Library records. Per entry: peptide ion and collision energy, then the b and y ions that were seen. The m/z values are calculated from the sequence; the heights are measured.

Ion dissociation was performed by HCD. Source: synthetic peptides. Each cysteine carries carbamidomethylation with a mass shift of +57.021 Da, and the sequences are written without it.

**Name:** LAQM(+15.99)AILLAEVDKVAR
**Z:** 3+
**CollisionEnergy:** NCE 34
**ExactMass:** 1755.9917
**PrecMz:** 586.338
Ion m/z      rel_int      annotation
175.119      12           y1
185.128      40           b2
237.163      5            y4++
246.156      9            y2
294.677      4            y5++
313.187      15           b3
344.211      10           y6++
345.224      13           y3
408.732      9            y7++
444.251      33           y8++
460.222      11           b4
473.319      36           y4
500.793      37           y9++
531.260      10           b5
557.335      57           y10++
588.346      38           y5
613.877      26           y11++
644.344      12           b6
649.396      36           y12++
687.415      37           y6
722.913      19           y13++
757.428      10           b7
786.943      5            y14++
816.457      46           y7
822.461      4            y15++
887.495      100          y8
1000.579     62           y9
1113.663     58           y10
1226.747     10           y11
1297.784     9            y12
END

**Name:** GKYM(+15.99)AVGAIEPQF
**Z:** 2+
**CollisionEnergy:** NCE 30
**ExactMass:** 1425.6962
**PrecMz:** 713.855
Ion m/z      rel_int      annotation
166.086      11           y1
186.124      2            b2
294.145      10           y2
391.198      100          y3
496.222      4            b4
520.240      4            y4
567.260      4            b5
631.316      3            b12++
666.328      15           b6
794.387      10           b8
907.471      20           b9
1036.513     50           b10
END

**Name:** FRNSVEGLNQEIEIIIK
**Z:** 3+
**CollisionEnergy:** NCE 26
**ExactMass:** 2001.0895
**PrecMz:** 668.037
Ion m/z      rel_int      annotation
147.113      24           y1
260.197      26           y2
304.177      2            b2
364.749      5            y6++
367.185      2            b6++
373.281      23           y3
395.696      11           b7++
418.220      2            b3
452.238      14           b8++
486.365      21           y4
493.300      9            y8++
505.252      8            b4
509.259      20           b9++
550.322      25           y9++
573.289      36           b10++
604.320      38           b5
615.408      51           y5
637.810      29           b11++
694.352      4            b12++
699.896      2            y12++
728.492      100          y6
733.363      46           b6
758.873      10           b13++
790.384      74           b7
815.415      10           b14++
857.534      79           y7
903.468      86           b8
928.499      2            b16++
985.593      39           y8
1017.511     28           b9
1099.636     38           y9
1145.570     5            b10
1269.741     2            y11
1274.612     5            b11
END

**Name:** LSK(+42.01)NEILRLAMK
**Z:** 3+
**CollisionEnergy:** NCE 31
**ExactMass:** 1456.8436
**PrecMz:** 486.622
Ion m/z      rel_int      annotation
147.113      12           y1
201.123      5            b2
278.153      10           y2
349.190      3            y3
371.229      1            b3
422.775      2            y7++
462.274      2            y4
487.297      4            y8++
498.795      8            b8++
544.318      20           y9++
555.338      2            b9++
614.314      2            b5
618.376      5            y5
629.371      34           y10++
672.887      100          y11++
731.460      10           y6
844.544      7            y7
973.586      6            y8
996.584      2            b8
1087.629     14           y9
1180.705     1            b10
END

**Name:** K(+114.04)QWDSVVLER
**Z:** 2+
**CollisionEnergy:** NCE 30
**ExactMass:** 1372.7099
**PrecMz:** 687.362
Ion m/z      rel_int      annotation
175.119      12           y1
304.162      6            y2
371.204      25           b2
417.246      14           y3
516.314      12           y4
557.283      11           b3
615.382      5            y5
672.310      4            b4
702.414      20           y6
817.441      29           y7
858.410      4            b6
957.479      3            b7
1003.521     100          y8
1131.579     20           y9
END

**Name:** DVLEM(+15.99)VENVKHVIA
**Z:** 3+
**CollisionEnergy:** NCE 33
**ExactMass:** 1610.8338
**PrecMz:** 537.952
Ion m/z      rel_int      annotation
203.139      32           y2
215.103      100          b2
302.207      3            y3
328.187      9            b3
390.740      2            y7++
439.266      11           y4
455.261      2            y8++
457.229      2            b4
504.795      5            y9++
567.361      10           y5
578.313      22           y10++
642.834      21           y11++
666.430      3            y6
699.376      34           y12++
780.473      5            y7
832.376      1            b7
909.515      7            y8
1008.584     5            y9
1155.619     2            y10
END

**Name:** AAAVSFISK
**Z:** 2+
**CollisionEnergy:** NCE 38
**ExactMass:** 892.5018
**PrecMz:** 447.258
Ion m/z      rel_int      annotation
143.081      100          b2
147.113      17           y1
214.119      29           b3
234.145      82           y2
347.229      35           y3
494.297      13           y4
581.329      38           y5
680.398      13           y6
751.435      11           y7
822.472      2            y8
END

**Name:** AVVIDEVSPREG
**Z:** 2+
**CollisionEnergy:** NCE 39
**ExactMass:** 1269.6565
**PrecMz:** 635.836
Ion m/z      rel_int      annotation
171.113      100          b2
270.181      42           b3
361.183      3            y3
383.265      1            b4
458.236      34           y4
545.268      42           y5
627.335      2            b6
644.336      39           y6
773.379      52           y7
888.406      82           y8
1001.490     45           y9
1100.558     20           y10
END

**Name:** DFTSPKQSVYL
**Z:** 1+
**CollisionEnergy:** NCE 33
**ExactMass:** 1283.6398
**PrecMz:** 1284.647
Ion m/z      rel_int      annotation
263.103      25           b2
364.150      18           b3
451.182      11           b4
548.235      6            b5
609.324      15           y5
676.330      11           b6
737.419      12           y6
804.389      81           b7
834.472      100          y7
891.421      54           b8
921.504      10           y8
990.489      31           b9
1153.552     9            b10
END